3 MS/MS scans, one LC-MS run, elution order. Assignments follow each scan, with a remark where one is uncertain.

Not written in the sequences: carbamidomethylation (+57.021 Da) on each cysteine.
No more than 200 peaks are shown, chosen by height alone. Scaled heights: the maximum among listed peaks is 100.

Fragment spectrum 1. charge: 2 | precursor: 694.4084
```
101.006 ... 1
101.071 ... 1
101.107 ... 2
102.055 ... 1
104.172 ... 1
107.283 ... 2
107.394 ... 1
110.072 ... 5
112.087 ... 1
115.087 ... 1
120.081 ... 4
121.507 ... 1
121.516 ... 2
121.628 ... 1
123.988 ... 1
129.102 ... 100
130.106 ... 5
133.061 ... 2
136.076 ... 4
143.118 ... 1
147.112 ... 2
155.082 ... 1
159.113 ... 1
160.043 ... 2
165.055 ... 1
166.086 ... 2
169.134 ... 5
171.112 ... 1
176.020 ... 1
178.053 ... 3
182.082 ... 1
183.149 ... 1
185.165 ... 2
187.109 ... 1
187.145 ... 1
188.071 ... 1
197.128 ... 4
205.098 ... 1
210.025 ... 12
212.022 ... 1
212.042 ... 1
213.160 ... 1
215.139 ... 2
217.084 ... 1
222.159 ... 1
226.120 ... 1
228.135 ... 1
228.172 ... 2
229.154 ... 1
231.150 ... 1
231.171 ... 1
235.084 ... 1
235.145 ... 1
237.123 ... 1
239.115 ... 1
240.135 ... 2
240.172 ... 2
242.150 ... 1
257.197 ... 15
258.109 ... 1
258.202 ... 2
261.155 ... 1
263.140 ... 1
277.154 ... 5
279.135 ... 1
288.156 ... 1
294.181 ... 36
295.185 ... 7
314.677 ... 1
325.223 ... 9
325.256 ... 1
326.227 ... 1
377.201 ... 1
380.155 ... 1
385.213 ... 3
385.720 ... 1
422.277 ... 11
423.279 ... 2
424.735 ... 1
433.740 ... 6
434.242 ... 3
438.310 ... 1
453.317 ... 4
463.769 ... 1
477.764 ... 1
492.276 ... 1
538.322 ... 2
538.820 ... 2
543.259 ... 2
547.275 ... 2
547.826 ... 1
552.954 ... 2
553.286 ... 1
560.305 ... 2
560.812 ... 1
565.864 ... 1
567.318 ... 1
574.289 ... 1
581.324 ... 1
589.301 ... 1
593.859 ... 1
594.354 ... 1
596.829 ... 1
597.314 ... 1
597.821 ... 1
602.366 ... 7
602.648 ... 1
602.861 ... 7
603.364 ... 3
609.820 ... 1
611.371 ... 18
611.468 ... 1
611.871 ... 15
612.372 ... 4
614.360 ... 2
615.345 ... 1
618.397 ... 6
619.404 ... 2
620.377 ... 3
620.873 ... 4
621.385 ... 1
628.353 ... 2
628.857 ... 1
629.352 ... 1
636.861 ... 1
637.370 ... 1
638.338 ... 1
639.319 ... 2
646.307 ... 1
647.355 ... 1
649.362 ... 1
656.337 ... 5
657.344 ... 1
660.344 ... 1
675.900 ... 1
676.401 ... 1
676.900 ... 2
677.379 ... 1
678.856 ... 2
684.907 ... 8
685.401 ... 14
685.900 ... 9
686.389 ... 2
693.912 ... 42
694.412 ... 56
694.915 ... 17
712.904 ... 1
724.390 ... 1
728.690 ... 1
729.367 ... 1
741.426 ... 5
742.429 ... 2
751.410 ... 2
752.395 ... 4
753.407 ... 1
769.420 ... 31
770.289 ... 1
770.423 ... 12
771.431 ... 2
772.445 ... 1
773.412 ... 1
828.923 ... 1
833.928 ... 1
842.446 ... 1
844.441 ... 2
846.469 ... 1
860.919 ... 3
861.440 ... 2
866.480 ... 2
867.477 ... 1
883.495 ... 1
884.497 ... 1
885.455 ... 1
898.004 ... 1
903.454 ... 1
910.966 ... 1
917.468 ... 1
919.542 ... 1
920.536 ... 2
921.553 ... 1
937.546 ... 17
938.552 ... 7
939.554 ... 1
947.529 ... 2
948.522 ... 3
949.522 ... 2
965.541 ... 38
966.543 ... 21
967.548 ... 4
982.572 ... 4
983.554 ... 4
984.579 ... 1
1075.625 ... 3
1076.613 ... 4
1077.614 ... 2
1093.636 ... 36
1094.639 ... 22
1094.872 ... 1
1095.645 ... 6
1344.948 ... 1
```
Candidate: QERELLPVKKF picked at isotope +1
Match confidence: confident
Alternatives: nothing close
Modifications: none
Monoisotopic mass: 1385.8031 Da
Explained intensity: 67%
Cleavages seen: 7 of 10
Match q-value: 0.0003
Protein: ATP-dependent RNA helicase A (DHX9, Q08211)
Position in protein: 383-393
Peak identities: 101.071 -> a1; 101.107 -> Imm-K; 102.055 -> Imm-E; 112.087 -> Imm-R-NH3; 120.081 -> Imm-F; 166.086 -> y1; 169.134 -> internal PV-CO; 197.128 -> internal PV; 228.172 -> internal VK; 257.197 -> internal KK; 258.109 -> b2; 258.202 -> internal KK isotope; 277.154 -> y2-NH3; 294.181 -> y2; 295.185 -> y2 isotope; 325.223 -> internal PVK; 326.227 -> internal PVK isotope; 385.213 -> b6++; 422.277 -> y3; 423.279 -> y3 isotope; 424.735 -> b7-H2O++; 433.740 -> b7++; 434.242 -> b7++ isotope; 438.310 -> internal LPVK; 453.317 -> internal PVKK; 602.366 -> b10-H2O++; 602.861 -> b10-NH3++; 603.364 -> b10-NH3++ isotope; 611.371 -> b10++; 611.871 -> b10++ isotope; 612.372 -> b10++ 2nd isotope; 618.397 -> y5; 619.404 -> y5 isotope; 620.873 -> y10-H2O++; 656.337 -> b5; 657.344 -> b5 isotope; 684.907 -> prec-H2O++; 685.401 -> prec-NH3++; 685.900 -> prec-NH3++ isotope; 693.912 -> prec++; 694.412 -> prec++ isotope; 694.915 -> prec++ 2nd isotope; 741.426 -> a6; 742.429 -> a6 isotope; 751.410 -> b6-H2O; 752.395 -> b6-NH3; 769.420 -> b6; 770.423 -> b6 isotope; 771.431 -> b6 2nd isotope; 866.480 -> b7; 867.477 -> b7 isotope; 937.546 -> a8; 938.552 -> a8 isotope; 939.554 -> a8 2nd isotope; 947.529 -> b8-H2O; 948.522 -> b8-NH3; 949.522 -> b8-NH3 isotope; 965.541 -> b8; 966.543 -> b8 isotope; 967.548 -> b8 2nd isotope; 1075.625 -> b9-H2O; 1076.613 -> b9-NH3; 1077.614 -> b9-NH3 isotope; 1093.636 -> b9; 1094.639 -> b9 isotope; 1095.645 -> b9 2nd isotope

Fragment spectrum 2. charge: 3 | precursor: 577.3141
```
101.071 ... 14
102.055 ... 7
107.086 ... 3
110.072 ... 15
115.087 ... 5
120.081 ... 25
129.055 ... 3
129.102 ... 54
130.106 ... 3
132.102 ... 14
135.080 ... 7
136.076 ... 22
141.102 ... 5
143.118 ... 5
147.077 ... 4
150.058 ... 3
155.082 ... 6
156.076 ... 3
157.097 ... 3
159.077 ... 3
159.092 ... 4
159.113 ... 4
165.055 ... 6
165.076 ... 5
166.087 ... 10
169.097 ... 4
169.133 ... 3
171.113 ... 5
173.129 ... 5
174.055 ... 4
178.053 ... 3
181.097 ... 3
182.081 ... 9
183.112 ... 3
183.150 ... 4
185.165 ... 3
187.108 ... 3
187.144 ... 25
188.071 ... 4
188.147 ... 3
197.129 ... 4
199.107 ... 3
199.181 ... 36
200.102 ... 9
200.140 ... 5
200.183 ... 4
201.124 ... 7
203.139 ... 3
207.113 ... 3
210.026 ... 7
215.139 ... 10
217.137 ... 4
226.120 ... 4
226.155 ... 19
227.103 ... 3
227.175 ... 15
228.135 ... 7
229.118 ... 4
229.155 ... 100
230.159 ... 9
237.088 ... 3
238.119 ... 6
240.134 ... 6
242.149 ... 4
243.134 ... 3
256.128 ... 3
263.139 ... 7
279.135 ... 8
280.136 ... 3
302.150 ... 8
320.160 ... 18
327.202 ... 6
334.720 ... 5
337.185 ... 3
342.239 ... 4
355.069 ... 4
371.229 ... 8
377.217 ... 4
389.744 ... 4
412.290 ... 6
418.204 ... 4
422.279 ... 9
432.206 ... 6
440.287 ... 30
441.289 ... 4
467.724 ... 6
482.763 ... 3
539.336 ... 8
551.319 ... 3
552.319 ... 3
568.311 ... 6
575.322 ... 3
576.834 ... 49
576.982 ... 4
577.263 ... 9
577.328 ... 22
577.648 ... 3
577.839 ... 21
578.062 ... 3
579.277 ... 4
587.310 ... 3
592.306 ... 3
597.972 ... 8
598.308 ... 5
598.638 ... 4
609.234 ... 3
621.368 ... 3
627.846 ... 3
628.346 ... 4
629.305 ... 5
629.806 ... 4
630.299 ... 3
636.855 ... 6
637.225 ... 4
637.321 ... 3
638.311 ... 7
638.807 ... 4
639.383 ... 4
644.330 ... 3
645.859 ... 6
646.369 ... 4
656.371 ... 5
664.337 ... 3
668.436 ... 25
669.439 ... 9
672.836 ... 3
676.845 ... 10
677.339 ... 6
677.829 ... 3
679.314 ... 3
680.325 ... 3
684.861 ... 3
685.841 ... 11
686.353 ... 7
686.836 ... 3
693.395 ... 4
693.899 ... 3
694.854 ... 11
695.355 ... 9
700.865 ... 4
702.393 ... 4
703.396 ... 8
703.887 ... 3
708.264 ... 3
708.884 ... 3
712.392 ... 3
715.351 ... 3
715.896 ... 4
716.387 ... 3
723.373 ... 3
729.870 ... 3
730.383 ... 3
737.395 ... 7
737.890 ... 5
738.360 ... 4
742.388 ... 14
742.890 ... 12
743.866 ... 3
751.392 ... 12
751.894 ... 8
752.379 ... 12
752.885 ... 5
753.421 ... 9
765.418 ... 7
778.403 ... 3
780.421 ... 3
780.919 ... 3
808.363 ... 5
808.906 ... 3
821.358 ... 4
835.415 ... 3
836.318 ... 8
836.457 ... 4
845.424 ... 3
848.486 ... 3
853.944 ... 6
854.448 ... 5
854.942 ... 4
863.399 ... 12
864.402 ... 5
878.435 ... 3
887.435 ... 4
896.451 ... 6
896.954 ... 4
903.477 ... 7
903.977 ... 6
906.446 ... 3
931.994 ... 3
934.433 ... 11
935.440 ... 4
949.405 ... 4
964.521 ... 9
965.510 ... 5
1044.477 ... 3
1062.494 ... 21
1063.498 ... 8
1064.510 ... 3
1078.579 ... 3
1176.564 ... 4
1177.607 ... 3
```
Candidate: LLSRS(ph)PEAQPKTLPL
Match confidence: probable
Alternatives: LLS(ph)RSPEAQPKTLPL (unlikely)
The fragments leave the site open.
Modifications: phosphorylation on S5
Monoisotopic mass: 1728.9175 Da
Explained intensity: 36%
Cleavages seen: 8 of 14
Protein: Double-stranded RNA-specific adenosine deaminase (ADAR, P55265)
Position in protein: 821-835
Peak identities (top candidate): 101.071 -> Imm-Q; 102.055 -> Imm-E; 132.102 -> y1; 199.181 -> a2; 200.183 -> a2 isotope; 227.175 -> b2; 229.155 -> y2; 230.159 -> y2 isotope; 327.202 -> internal PKT; 334.720 -> y6++; 342.239 -> y3; 389.744 -> y7-H2O++; 432.206 -> b7++; 440.287 -> internal PKTL; 441.289 -> internal PKTL isotope; 467.724 -> b8++; 482.763 -> b9-H3PO4++; 539.336 -> b5-H3PO4; 644.330 -> b11++; 645.859 -> b12-H3PO4++; 668.436 -> y6; 669.439 -> y6 isotope; 685.841 -> b12-H2O++; 694.854 -> b12++; 695.355 -> b12++ isotope; 702.393 -> b13-H3PO4++; 703.396 -> y13-H3PO4++; 742.388 -> b13-H2O++; 742.890 -> b13-H2O++ isotope; 743.866 -> y13-NH3++; 751.392 -> b13++; 751.894 -> b13++ isotope; 752.379 -> y13++; 752.885 -> y13++ isotope; 765.418 -> b7-H3PO4; 836.457 -> b8-H3PO4; 863.399 -> b7; 864.402 -> b7 isotope; 906.446 -> a8; 934.433 -> b8; 935.440 -> b8 isotope; 964.521 -> b9-H3PO4; 1044.477 -> b9-H2O; 1062.494 -> b9; 1063.498 -> b9 isotope; 1064.510 -> b9 2nd isotope

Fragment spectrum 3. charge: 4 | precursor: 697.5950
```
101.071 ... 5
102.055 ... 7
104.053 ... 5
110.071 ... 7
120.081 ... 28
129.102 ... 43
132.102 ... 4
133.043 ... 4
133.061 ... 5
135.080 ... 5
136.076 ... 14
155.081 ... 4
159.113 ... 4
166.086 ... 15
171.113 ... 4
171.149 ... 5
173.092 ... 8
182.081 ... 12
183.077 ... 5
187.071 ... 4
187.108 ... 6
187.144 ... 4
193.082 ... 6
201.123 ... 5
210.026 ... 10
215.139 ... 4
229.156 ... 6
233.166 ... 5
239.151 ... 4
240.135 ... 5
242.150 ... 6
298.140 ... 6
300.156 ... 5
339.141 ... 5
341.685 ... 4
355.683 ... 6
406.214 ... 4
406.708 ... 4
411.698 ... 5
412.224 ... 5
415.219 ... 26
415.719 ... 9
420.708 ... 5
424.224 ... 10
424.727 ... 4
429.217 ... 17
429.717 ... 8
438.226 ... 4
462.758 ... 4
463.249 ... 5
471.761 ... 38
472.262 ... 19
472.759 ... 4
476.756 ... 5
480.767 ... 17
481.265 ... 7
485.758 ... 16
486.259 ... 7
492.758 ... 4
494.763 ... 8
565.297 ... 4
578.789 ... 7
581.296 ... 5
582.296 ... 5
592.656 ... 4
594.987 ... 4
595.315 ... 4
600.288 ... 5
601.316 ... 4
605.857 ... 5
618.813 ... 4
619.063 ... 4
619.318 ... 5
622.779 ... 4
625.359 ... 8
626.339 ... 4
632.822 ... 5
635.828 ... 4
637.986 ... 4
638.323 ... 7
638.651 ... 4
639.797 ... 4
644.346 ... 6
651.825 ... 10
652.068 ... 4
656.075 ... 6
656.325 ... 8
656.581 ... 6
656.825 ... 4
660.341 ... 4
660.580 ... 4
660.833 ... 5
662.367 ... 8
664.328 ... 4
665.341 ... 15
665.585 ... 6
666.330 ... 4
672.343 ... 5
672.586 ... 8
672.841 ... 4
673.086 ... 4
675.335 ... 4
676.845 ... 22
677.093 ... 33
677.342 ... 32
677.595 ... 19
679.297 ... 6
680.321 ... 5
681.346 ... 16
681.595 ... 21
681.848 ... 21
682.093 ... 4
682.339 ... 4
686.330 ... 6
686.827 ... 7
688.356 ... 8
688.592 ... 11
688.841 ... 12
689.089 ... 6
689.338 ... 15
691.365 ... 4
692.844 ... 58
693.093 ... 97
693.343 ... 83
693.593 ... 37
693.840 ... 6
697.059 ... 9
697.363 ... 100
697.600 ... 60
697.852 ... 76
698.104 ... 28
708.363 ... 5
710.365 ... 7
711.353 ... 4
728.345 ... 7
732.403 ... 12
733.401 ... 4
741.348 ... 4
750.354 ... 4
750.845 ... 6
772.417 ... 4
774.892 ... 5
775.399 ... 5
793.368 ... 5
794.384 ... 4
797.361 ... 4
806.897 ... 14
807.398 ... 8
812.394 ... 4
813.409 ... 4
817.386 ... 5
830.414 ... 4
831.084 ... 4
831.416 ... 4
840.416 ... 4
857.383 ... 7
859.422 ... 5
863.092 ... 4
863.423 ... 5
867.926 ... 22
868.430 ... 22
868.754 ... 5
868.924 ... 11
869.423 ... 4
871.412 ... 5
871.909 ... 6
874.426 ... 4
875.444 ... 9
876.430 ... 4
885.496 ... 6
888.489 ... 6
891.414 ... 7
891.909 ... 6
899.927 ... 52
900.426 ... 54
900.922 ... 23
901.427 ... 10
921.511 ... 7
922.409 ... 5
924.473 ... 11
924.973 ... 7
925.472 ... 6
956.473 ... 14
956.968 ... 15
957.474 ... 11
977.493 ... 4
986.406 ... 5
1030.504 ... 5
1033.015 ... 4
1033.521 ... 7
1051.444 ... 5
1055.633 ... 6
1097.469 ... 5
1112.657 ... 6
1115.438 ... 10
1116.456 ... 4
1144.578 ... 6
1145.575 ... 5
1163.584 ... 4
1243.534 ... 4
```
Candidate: EAKRNEFLGELQKKEEEM(ox)RQMF picked at isotope +1
Match confidence: likely
Alternatives: EAKRNEFLGELQKKEEEMRQM(ox)F picked at isotope +1 (unlikely)
The fragments leave the site open.
Peak identities (top candidate): 101.071 -> Imm-Q; 102.055 -> a1; 104.053 -> Imm-M; 120.081 -> Imm-F; 166.086 -> y1; 173.092 -> a2; 183.077 -> b2-H2O; 300.156 -> internal LGE; 355.683 -> b6-H2O++; 429.217 -> b7-H2O++; 429.717 -> b7-H2O++ isotope; 438.226 -> b7++; 485.758 -> b8-H2O++; 486.259 -> b8-H2O++ isotope; 494.763 -> b8++; 578.789 -> b10-H2O++; 581.296 -> y4; 582.296 -> y4 isotope; 600.288 -> y14+++; 635.828 -> b11-NH3++; 637.986 -> y15+++; 638.323 -> y15+++ isotope; 644.346 -> b11++; 664.328 -> y5-CH4SO; 681.346 -> prec-CH4SO++++; 681.595 -> prec-CH4SO++++ isotope; 681.848 -> prec-CH4SO++++ 2nd isotope; 682.093 -> prec-CH4SO++++ 3rd isotope; 686.330 -> y10++; 686.827 -> y10++ isotope; 692.844 -> prec-H2O++++; 693.093 -> prec-NH3++++; 693.343 -> prec-NH3++++ isotope; 693.593 -> prec-NH3++++ 2nd isotope; 693.840 -> prec-NH3++++ 3rd isotope; 708.363 -> b12++; 710.365 -> b6-H2O; 711.353 -> b6-NH3; 741.348 -> y11-H2O++; 750.354 -> y11++; 772.417 -> b13++; 774.892 -> y12-CH4SO++; 775.399 -> y12-CH4SO++ isotope; 793.368 -> y6-CH4SO; 806.897 -> y12++; 807.398 -> y12++ isotope; 867.926 -> y14-CH4SO++; 868.430 -> y14-CH4SO++ isotope; 868.924 -> y14-CH4SO++ 2nd isotope; 869.423 -> y14-CH4SO++ 3rd isotope; 871.412 -> y13++; 871.909 -> y13++ isotope; 874.426 -> b21+++; 875.444 -> b7; 891.414 -> y14-NH3++; 891.909 -> y14-NH3++ isotope; 899.927 -> y14++; 900.426 -> y14++ isotope; 900.922 -> y14++ 2nd isotope; 901.427 -> y14++ 3rd isotope; 922.409 -> y7-CH4SO; 924.473 -> y15-CH4SO++; 924.973 -> y15-CH4SO++ isotope; 925.472 -> y15-CH4SO++ 2nd isotope; 956.473 -> y15++; 956.968 -> y15++ isotope; 957.474 -> y15++ 2nd isotope; 986.406 -> y7; 1115.438 -> y8; 1243.534 -> y9

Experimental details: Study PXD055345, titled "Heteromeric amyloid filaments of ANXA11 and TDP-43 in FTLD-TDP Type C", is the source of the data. The biological material was derived from Homo sapiens. Sample details: material: prefrontal cortex, sarkosyl-insoluble filament extract; clinical group: FTLD-TDP type C; extract: sarkosyl-insoluble, chymotrypsin digest; fraction: 3. Digested with chymotrypsin. Spectra were acquired by HCD fragmentation; the instrument was Q Exactive Plus.